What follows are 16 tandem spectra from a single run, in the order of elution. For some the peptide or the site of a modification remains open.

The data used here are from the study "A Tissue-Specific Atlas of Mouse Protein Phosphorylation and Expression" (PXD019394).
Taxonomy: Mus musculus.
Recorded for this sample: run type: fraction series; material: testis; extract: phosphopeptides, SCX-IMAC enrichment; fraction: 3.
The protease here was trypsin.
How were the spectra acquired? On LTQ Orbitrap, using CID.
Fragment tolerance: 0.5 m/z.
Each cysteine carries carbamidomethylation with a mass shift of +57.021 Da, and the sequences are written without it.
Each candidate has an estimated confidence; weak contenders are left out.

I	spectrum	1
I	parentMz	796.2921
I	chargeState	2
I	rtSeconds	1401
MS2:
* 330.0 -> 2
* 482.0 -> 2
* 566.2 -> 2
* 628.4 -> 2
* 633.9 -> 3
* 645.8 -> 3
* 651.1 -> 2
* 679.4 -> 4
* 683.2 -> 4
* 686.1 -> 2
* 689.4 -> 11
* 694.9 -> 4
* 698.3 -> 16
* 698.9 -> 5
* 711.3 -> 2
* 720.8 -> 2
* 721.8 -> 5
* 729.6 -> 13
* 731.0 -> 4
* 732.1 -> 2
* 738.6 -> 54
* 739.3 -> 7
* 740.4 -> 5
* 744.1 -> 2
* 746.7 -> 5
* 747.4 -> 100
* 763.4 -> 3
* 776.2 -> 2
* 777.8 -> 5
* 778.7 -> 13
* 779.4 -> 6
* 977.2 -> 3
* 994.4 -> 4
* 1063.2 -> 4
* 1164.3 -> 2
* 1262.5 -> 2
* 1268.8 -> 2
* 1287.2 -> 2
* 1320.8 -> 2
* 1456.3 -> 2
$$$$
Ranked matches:
1. INSNHINSNS[+79.9663]TGS[+79.9663]S - 0.50
2. INSNHINS[+79.9663]NSTGS[+79.9663]S - 0.25
3. INSNHINSNST[+79.9663]GS[+79.9663]S - 0.10
4. INSNHINSNS[+79.9663]T[+79.9663]GSS - 0.05
Source protein: G protein-coupled receptor kinase 5 (Grk5, Q8VEB1)
Explained peaks, assuming the first:
330.0,y3
566.2,b5
633.9,y12-H3PO4(2+)
679.4,b6
747.4,p-H3PO4(2+)
994.4,b9
1164.3,b11-H3PO4
1262.5,b11

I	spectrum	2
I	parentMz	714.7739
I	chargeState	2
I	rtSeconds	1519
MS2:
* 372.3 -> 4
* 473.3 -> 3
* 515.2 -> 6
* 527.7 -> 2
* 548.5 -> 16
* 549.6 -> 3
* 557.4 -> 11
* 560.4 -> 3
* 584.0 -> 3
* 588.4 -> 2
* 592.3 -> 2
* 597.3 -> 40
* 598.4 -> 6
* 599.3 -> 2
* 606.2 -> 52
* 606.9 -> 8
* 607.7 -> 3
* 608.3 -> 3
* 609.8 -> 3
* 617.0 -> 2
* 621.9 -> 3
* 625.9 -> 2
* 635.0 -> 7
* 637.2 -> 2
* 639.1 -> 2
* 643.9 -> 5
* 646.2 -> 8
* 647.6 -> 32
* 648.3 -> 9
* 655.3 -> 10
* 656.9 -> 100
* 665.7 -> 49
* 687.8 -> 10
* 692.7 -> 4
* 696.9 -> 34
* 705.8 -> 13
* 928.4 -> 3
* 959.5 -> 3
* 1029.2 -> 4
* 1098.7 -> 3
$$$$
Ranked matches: unidentified

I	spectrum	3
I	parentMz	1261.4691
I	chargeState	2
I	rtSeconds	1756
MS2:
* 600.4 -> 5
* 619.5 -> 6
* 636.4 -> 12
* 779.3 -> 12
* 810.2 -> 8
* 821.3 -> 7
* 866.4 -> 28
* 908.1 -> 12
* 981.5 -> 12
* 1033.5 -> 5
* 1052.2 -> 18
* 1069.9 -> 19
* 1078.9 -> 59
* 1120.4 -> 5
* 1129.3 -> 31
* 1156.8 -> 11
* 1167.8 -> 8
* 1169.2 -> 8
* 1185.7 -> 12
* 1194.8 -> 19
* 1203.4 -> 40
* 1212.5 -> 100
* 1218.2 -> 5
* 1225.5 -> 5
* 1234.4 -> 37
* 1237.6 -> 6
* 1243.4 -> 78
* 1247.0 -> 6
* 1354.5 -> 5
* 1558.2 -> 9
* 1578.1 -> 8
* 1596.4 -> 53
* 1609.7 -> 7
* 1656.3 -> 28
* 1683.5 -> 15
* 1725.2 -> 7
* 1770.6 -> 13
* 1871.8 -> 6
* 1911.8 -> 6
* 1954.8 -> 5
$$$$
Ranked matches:
1. S[+79.9663]PTPSTTSSPCASEADSGEEECR - 0.55
2. SPT[+79.9663]PSTTSSPCASEADSGEEECR - 0.40
Source protein: Protein phosphatase Slingshot homolog 2 (Ssh2, Q5SW75)
Explained peaks, assuming the first:
779.3,y6
821.3,b8-H2O
866.4,y7
908.1,b9-H2O
981.5,y8
1052.2,y9
1069.9,y20-H2O(2+)
1078.9,y20(2+)
1120.4,y21-H2O(2+)
1129.3,y21(2+)
1212.5,p-H3PO4(2+)
1243.4,b13-H3PO4
1596.4,y14
1656.3,b16
1683.5,y15
1770.6,y16
1871.8,y17
1911.8,b19-H2O
1954.8,y18-H2O

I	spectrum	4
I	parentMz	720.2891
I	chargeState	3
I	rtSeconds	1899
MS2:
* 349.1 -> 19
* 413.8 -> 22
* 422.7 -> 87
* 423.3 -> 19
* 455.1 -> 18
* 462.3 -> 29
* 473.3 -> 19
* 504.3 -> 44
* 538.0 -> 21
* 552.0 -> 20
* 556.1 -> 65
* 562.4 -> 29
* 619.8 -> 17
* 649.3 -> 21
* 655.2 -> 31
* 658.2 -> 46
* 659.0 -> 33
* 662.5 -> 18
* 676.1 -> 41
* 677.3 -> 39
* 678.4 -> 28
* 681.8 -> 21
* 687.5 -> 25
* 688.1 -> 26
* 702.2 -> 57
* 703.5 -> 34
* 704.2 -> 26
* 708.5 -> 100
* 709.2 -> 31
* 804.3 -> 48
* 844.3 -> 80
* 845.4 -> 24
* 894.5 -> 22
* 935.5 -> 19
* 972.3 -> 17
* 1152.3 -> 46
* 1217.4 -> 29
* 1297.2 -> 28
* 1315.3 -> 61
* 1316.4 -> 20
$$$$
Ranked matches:
1. DAS[+79.9663]PTPSTDAEYPANGSGADR - 0.65
2. DASPT[+79.9663]PSTDAEYPANGSGADR - 0.15
Source protein: Cytoplasmic protein NCK2 (Nck2, O55033)
Explained peaks, assuming the first:
422.7,y9(2+)
504.3,y10(2+)
552.0,b5
562.4,y6
649.3,b6 or b12-H2O(2+)
658.2,b12(2+)
676.1,y7
687.5,p-H3PO4(3+)
804.3,y16(2+)
844.3,y9
845.4,y9 isotope
894.5,y18-H2O(2+)
935.5,b19(2+)
1152.3,b11
1217.4,b12-H3PO4
1315.3,b12
1316.4,b12 isotope

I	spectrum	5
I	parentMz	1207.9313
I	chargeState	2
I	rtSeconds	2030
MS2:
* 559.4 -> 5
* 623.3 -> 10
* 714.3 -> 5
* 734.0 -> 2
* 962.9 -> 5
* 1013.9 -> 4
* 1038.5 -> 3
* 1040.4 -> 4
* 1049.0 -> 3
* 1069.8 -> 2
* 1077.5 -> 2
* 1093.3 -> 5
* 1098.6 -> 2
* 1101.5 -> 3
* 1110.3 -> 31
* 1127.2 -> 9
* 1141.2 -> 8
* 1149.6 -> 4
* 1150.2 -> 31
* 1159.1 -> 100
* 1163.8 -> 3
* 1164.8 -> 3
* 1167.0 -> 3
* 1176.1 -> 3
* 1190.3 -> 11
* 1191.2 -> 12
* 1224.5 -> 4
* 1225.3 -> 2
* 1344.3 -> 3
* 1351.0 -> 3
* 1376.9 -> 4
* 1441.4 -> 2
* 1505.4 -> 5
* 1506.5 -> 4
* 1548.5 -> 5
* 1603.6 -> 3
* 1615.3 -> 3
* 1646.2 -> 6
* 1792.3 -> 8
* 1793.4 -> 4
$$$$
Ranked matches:
1. YGGDS[+79.9663]DHPS[+79.9663]DGETSVQPM[+15.9949]MTK - 0.98
PTMs: phosphorylation on S5, phosphorylation on S9 and oxidation on M18; Mass error: -0.0 ppm; Source protein: Microprocessor complex subunit DGCR8 (Dgcr8, Q9EQM6); Residues the ladder does not order: Y1-H7, P8-D10, G11-E12, T13-Q16, P17-K21
Explained peaks:
623.3,y5
714.3,b7-H3PO4
962.9,y17-H3PO4(2+)
1038.5,y9
1049.0,y19-H3PO4(2+)
1077.5,y20-H3PO4(2+)
1093.3,b10-H3PO4
1149.6,y10-H2O
1150.2,b11-H3PO4
1159.1,p-H3PO4(2+)
1191.2,b10
1224.5,y11
1505.4,y14-H3PO4
1603.6,y14
1792.3,b16
1793.4,b16 isotope

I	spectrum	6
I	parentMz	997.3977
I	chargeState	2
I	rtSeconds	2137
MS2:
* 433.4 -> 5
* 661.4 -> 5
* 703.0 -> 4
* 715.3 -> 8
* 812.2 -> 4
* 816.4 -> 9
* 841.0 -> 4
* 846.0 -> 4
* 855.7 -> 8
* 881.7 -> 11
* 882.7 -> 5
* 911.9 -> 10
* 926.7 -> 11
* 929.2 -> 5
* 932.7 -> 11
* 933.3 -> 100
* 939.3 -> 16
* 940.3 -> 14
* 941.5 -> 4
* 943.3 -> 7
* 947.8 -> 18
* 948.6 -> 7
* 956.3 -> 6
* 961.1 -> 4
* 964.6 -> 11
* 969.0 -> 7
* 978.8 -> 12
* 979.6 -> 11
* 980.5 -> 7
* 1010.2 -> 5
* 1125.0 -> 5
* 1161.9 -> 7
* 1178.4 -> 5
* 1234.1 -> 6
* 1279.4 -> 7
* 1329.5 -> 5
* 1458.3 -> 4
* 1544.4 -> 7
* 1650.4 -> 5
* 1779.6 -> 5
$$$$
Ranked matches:
1. KPGS[+79.9663]PPATPAPDDS[+79.9663]GDEPV - 0.80
Explained peaks:
715.3,b7
816.4,b8
939.3,b18(2+)
1010.2,y9
1279.4,y12
1779.6,b17

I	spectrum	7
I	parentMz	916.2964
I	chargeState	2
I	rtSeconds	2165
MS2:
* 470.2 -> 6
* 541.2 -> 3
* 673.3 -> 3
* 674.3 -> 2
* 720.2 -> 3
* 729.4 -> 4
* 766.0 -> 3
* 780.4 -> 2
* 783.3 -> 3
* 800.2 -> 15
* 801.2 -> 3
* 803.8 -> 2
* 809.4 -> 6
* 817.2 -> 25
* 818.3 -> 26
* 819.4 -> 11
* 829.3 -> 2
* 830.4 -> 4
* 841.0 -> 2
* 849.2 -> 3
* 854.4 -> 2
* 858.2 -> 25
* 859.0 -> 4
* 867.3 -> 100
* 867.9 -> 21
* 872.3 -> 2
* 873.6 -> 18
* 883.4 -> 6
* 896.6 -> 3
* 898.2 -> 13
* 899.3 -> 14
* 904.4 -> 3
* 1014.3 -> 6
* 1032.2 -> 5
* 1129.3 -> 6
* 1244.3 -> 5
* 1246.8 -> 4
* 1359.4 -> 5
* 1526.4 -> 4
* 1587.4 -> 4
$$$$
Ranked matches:
1. SSMS[+79.9663]DDDVDS[+79.9663]EDELK - 0.90
PTMs: phosphorylation on S4 and phosphorylation on S10; Mass error: -0.5 ppm; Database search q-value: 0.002; Source protein: Nucleolar protein 8 (Nol8, Q3UHX0); Residues the ladder does not order: V8-D9, S10-K15
Explained peaks:
720.2,b7-H3PO4
780.4,y13-H3PO4(2+)
783.3,y6-NH3
800.2,y6
801.2,y6 isotope
817.2,y7-H3PO4
829.3,y13(2+)
867.3,p-H3PO4(2+)
898.2,y7-NH3
1014.3,y8
1032.2,b9
1129.3,y9
1244.3,y10
1359.4,y11
1526.4,y12
1587.4,b14-H3PO4

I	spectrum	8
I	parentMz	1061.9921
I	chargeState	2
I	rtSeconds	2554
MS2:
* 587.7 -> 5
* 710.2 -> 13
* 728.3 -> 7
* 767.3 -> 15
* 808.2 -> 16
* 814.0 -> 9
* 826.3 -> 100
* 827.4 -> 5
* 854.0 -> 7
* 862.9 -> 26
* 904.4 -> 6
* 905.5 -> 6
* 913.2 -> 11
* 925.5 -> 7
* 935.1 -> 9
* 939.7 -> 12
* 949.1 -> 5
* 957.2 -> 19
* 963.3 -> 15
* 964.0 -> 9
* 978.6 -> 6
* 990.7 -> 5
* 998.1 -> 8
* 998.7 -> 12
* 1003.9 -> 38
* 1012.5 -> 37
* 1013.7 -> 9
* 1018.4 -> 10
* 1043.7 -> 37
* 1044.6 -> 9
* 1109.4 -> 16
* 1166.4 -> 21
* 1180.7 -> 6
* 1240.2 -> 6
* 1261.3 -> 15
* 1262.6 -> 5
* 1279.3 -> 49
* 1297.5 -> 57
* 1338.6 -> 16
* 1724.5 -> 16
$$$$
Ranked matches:
1. LLATPASMGDGPSVPSSSS[+79.9663]PGK - 0.50
2. LLATPASMGDGPSVPS[+79.9663]SSSPGK - 0.15
3. LLATPASMGDGPSVPSSS[+79.9663]SPGK - 0.10
4. LLATPASMGDGPSVPSS[+79.9663]SSPGK - 0.10
Source protein: Katanin-interacting protein (Katnip, Q8C753)
Explained peaks, assuming the first:
728.3,y8-H3PO4
767.3,b8-H2O
808.2,y8-H2O
814.0,y18-H3PO4(2+) or y17(2+)
826.3,y8
854.0,y18-H2O(2+)
862.9,y18(2+)
904.4,y19-H2O(2+)
913.2,y19(2+)
925.5,y9
949.1,y20(2+)
957.2,b10
1012.5,y10
1109.4,y11
1166.4,y12
1180.7,b13-H2O
1297.5,b14
1338.6,y14
1724.5,y18

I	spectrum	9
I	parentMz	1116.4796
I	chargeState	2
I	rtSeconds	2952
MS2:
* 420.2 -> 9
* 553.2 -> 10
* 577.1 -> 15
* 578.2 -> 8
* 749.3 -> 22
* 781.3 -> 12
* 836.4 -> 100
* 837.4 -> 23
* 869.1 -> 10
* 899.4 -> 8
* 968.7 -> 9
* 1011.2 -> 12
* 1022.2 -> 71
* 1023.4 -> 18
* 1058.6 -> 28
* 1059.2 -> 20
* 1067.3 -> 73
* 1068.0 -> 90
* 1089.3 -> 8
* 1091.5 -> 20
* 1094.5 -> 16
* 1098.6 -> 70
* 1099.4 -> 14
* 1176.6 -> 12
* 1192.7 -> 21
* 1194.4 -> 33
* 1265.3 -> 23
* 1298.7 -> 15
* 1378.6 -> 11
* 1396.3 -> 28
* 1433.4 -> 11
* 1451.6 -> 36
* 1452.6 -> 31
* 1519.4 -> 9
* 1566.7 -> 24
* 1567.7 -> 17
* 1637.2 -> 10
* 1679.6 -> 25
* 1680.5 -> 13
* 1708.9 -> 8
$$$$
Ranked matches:
1. S[+79.9663]QSGILDGEAATWSATGEESR - 0.55
2. SQS[+79.9663]GILDGEAATWSATGEESR - 0.45
Source protein: Tuberin (Tsc2, Q61037)
Explained peaks, assuming the first:
553.2,b5
577.1,y5
749.3,y7
781.3,b7
836.4,y8
837.4,y8 isotope
869.1,b9-H3PO4
968.7,y19(2+)
1011.2,b11-H3PO4
1022.2,y9
1023.4,y9 isotope
1068.0,p-H3PO4(2+)
1091.5,b11-H2O
1176.6,y11-H2O
1194.4,y11
1265.3,y12
1298.7,b13-H3PO4
1378.6,b13-H2O
1396.3,b13
1433.4,y14-H2O
1451.6,y14
1452.6,y14 isotope
1566.7,y15
1567.7,y15 isotope
1679.6,y16
1680.5,y16 isotope

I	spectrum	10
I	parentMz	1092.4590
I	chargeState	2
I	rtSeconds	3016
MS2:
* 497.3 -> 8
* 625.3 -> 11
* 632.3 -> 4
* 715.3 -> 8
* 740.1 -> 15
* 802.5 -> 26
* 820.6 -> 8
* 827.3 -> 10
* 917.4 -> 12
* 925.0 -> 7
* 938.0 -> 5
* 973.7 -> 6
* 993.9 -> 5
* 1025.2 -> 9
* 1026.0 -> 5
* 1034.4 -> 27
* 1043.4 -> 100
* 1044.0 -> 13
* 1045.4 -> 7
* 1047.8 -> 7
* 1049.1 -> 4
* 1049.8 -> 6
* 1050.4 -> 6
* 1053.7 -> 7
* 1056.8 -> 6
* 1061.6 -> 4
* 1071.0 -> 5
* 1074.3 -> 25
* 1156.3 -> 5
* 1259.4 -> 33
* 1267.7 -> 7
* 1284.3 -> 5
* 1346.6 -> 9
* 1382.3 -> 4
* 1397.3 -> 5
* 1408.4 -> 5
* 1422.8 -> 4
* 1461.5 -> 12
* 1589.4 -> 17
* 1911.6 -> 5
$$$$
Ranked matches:
1. AS[+79.9663]WGLQDSPGSTDSPWQER - 0.99
PTMs: phosphorylation on S2; Mass error: +3.5 ppm; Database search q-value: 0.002; Source protein: Inner centromere protein (Incenp, Q9WU62); Residues the ladder does not order: W3-L5, P9-T12, P15-R19
Explained peaks:
497.3,b5-H3PO4
625.3,b6-H3PO4
715.3,y5
740.1,b7-H3PO4
802.5,y6
827.3,b8-H3PO4
917.4,y7
973.7,y17(2+)
1043.4,p-H3PO4(2+)
1056.8,y18(2+)
1259.4,y11
1267.7,b12
1284.3,b13-H3PO4
1346.6,y12
1382.3,b13
1461.5,y13
1589.4,y14
1911.6,b18-H3PO4

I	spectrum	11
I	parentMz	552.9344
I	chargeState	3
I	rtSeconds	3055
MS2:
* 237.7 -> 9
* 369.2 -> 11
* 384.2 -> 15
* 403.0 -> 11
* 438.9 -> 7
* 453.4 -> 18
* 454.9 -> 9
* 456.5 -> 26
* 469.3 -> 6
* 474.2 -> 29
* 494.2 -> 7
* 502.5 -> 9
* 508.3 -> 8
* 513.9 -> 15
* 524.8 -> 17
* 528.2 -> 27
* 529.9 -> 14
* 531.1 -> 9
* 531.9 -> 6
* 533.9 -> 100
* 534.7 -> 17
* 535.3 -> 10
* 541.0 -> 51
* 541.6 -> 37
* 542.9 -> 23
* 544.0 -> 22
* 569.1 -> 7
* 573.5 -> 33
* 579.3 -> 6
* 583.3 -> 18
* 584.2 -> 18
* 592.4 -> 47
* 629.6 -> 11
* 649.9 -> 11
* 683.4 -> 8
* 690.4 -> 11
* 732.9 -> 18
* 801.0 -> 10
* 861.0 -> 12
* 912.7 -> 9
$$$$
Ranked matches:
1. SS[+79.9663]SLESLQTAVAEVR - 0.35
2. SSS[+79.9663]LESLQTAVAEVR - 0.25
3. S[+79.9663]SSLESLQTAVAEVR - 0.25
4. SSSLES[+79.9663]LQTAVAEVR - 0.10
Source protein: Partitioning defective 3 homolog B (Pard3b, Q9CSB4)
Explained peaks, assuming the first:
237.7,y4(2+)
403.0,y3
474.2,y4
533.9,b10-H2O(2+)
542.9,b10(2+)
573.5,y5
579.3,b12-H3PO4(2+)
583.3,b11-H2O(2+)
592.4,b11(2+)
683.4,b13-H2O(2+)
732.9,b14-H2O(2+)

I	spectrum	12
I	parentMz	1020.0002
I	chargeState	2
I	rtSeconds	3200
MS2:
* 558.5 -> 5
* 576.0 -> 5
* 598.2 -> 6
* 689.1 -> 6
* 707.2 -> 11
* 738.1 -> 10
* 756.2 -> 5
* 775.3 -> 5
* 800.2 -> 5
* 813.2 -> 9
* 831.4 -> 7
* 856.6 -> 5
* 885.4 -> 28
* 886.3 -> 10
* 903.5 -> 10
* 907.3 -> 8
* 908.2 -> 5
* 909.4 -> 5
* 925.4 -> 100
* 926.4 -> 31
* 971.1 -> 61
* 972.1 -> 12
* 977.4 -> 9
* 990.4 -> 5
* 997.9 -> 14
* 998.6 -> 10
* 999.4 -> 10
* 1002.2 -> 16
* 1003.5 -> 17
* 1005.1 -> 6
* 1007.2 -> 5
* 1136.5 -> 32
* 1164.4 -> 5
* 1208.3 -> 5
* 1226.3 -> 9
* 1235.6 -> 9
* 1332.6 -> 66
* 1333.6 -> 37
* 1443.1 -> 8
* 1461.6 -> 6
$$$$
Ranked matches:
1. TFEISEPVIPLSQS[+79.9663]QQR - 0.75
2. TFEISEPVIPLS[+79.9663]QSQQR - 0.20
Source protein: Non-structural maintenance of chromosomes element 4 (Nsmce4a, G3XA30)
Explained peaks, assuming the first:
598.2,y4
689.1,b6-H2O
707.2,b6
775.3,y13(2+)
813.2,y6
831.4,y14(2+)
885.4,b8-H2O
886.3,b8-H2O isotope
903.5,b8
925.4,y8-H3PO4
926.4,y7
971.1,p-H3PO4(2+)
1136.5,y9
1235.6,y10
1332.6,y11
1333.6,y11 isotope
1461.6,y12

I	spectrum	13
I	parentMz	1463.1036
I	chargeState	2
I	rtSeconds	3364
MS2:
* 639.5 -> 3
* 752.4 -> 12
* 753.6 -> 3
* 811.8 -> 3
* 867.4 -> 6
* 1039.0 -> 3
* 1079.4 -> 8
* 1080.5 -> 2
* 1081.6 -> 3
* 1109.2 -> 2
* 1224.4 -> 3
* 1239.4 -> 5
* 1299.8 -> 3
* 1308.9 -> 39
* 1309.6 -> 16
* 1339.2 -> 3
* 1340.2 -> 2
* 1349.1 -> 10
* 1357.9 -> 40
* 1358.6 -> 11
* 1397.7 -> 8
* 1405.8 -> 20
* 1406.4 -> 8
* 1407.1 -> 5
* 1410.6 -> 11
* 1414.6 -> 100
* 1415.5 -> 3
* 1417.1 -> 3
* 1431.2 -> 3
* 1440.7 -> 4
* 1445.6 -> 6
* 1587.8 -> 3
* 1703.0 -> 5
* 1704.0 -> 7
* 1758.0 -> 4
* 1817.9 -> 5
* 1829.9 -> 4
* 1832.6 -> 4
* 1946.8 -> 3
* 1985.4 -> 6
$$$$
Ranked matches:
1. NPPPQDYES[+79.9663]DDESYEVLDLTEYAR - 0.60
2. NPPPQDY[+79.9663]ESDDESYEVLDLTEYAR - 0.20
3. NPPPQDYESDDES[+79.9663]YEVLDLTEYAR - 0.05
Source protein: FUN14 domain-containing protein 1 (Fundc1, Q9DB70)
Explained peaks, assuming the first:
639.5,y5
752.4,y6
753.6,y6 isotope
867.4,y7
1079.4,y9
1308.9,y21(2+) or y22-H3PO4(2+)
1357.9,y22(2+)
1405.8,y23(2+)
1440.7,y12-H2O
1587.8,y13
1817.9,y15

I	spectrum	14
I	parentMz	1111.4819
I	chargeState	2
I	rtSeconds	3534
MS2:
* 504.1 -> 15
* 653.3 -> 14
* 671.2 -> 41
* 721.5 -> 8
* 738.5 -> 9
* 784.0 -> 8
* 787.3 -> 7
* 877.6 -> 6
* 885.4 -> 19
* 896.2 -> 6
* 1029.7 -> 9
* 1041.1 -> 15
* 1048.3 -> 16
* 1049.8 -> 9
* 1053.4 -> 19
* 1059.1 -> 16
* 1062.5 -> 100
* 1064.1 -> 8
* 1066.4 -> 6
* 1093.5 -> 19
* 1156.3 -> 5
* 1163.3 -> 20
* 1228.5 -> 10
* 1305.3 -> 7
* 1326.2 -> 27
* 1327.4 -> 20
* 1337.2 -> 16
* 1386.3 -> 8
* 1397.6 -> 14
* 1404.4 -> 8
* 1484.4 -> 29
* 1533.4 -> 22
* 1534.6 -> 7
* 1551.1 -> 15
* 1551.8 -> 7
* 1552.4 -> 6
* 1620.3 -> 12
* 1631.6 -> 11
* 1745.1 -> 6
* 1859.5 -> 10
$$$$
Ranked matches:
1. AAGYDLFSAYDYTIS[+79.9663]PMEK - 0.99
PTMs: phosphorylation on S15; Mass error: +7.5 ppm; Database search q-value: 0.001; Source protein: Deoxyuridine 5'-triphosphate nucleotidohydrolase (Dut, Q9CQ43); Residues the ladder does not order: A1-Y4, D5-L6, P16-K19
Explained peaks:
504.1,y4
671.2,y5
738.5,b7
784.0,y6
787.3,y7-H3PO4
885.4,y7
896.2,b9
1041.1,b10-H2O
1048.3,y8
1062.5,p-H3PO4(2+)
1156.3,b11-H2O
1163.3,y9
1228.5,y10-H3PO4
1326.2,y10
1337.2,b12
1386.3,y12-H3PO4
1397.6,y11
1484.4,y12
1533.4,y13-H3PO4 or b14-H2O
1551.8,b14
1631.6,y13
1859.5,y15

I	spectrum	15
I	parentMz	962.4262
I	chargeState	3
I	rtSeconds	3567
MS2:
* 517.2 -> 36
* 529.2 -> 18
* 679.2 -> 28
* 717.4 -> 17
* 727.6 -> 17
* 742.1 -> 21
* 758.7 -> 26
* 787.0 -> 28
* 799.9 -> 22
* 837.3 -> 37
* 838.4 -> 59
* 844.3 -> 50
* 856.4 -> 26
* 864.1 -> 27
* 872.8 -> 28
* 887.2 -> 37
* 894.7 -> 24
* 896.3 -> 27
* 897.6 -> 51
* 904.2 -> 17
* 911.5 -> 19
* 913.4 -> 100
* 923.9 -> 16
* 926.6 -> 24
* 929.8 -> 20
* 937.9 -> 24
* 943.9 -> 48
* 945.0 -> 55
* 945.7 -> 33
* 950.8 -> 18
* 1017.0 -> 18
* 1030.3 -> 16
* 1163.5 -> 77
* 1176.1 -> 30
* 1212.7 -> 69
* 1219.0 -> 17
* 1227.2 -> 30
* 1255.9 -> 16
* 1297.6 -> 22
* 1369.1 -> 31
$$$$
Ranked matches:
1. TMISPPQT[+79.9663]PENADEMSPDAFLASVEK - 0.25
2. TMISPPQTPENADEMS[+79.9663]PDAFLASVEK - 0.20
3. TMIS[+79.9663]PPQTPENADEMSPDAFLASVEK - 0.10
Explained peaks, assuming the first:
838.4,b8-H3PO4
856.4,b16-H3PO4(2+)
896.3,b16-H2O(2+)
929.8,p-H3PO4(3+)
945.0,b17-H2O(2+)
1017.0,y19-H3PO4(2+)
1163.5,y11
1212.7,b22(2+)
1227.2,y22(2+)
1255.9,b23(2+)

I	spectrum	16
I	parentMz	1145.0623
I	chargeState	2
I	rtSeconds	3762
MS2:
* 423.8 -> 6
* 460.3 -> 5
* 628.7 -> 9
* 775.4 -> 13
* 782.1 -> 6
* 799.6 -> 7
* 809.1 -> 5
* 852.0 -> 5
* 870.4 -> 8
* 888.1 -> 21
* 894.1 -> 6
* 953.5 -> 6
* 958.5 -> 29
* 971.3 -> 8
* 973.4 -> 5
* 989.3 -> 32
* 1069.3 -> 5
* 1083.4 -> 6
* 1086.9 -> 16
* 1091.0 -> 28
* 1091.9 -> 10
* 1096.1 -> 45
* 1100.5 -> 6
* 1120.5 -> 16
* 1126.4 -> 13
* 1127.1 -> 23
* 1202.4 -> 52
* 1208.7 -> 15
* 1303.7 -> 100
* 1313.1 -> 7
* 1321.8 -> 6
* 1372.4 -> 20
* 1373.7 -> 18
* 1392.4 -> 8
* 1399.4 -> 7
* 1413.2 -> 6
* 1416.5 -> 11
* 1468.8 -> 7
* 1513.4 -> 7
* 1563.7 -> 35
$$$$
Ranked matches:
1. S[+79.9663]ASLSSLFITPFPSPNSSLTR - 0.35
2. SASLS[+79.9663]SLFITPFPSPNSSLTR - 0.35
3. SAS[+79.9663]LSSLFITPFPSPNSSLTR - 0.15
4. SASLSS[+79.9663]LFITPFPSPNSSLTR - 0.05
Source protein: Folliculin-interacting protein 1 (Fnip1, Q68FD7)
Explained peaks, assuming the first:
775.4,b8-H3PO4
958.5,y9
973.4,y18-H2O(2+)
989.3,b10-H3PO4
1069.3,b10-H2O
1096.1,p-H3PO4(2+)
1202.4,y11
1303.7,y12
1416.5,y13
1563.7,y14